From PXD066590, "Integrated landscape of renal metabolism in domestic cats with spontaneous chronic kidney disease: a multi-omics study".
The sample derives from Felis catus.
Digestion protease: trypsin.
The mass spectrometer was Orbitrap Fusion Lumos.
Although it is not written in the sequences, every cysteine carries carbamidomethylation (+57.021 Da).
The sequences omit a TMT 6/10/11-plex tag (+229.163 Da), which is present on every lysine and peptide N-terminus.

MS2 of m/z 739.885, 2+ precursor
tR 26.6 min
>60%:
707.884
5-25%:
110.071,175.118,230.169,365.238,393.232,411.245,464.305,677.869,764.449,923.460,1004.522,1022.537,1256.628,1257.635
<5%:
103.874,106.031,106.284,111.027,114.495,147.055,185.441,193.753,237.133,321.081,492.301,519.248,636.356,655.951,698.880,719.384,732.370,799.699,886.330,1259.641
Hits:
#1 YVGSM(ox)VADVHR (prob. 99%)
Mods: oxidation on M5
Chemical formula: C61[13C]4H104N17[15N]O19S
Calculated monoisotopic mass: 1477.7550 Da
What each peak is:
110.071 imm H
175.118 y1
230.169 intact tag
365.238 a1
393.232 b1
411.245 y3
464.305 a2
492.301 b2
636.356 b4
707.884 prec-CH4SO++
1004.522 b8-CH4SO
1022.537 y10-CH4SO